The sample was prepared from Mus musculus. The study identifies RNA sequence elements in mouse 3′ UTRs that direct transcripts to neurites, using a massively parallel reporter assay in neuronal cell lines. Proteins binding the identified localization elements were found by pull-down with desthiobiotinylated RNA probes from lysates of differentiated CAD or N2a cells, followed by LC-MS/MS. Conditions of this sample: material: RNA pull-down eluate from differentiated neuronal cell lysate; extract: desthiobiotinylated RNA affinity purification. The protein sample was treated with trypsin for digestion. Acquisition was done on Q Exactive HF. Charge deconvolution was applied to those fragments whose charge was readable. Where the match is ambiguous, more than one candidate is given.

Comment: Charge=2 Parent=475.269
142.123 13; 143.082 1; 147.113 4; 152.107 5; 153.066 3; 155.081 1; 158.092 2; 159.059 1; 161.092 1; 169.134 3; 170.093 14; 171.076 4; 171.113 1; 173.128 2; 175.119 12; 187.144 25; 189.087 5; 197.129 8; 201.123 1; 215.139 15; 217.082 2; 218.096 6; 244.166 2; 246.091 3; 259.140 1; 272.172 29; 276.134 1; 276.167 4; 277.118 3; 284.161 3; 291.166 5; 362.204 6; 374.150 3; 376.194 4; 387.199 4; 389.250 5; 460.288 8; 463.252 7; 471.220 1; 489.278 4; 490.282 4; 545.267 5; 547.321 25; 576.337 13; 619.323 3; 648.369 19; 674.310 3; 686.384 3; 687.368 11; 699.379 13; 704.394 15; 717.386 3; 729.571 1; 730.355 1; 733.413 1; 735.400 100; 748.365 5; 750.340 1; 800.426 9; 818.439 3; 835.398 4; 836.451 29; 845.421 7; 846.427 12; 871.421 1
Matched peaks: y1-NH3 158.092, internal TS-CO 161.092, internal TS-H2O 171.076, y1 175.119, a2 187.144, internal TS 189.087, b2-H2O 197.129, b2 215.139, y2-NH3 259.140, y2 276.167, b3-H2O 284.161, y3 389.250, y4 460.288, y5 547.321, y6 648.369, y7-H2O 717.386, y7 735.400, y8-H2O 818.439, y8 836.451
What it could be:
1) LTSTSAITR (0.99)
Elemental formula: C39H72N12O15 | Calculated monoisotopic mass: 948.5240 Da | Explained intensity: 53% | Bonds covered: 8 of 8 | Protein match: Phosphofurin acidic cluster sorting protein 1 (Pacs1, Q8K212) | Protein positions: 316-324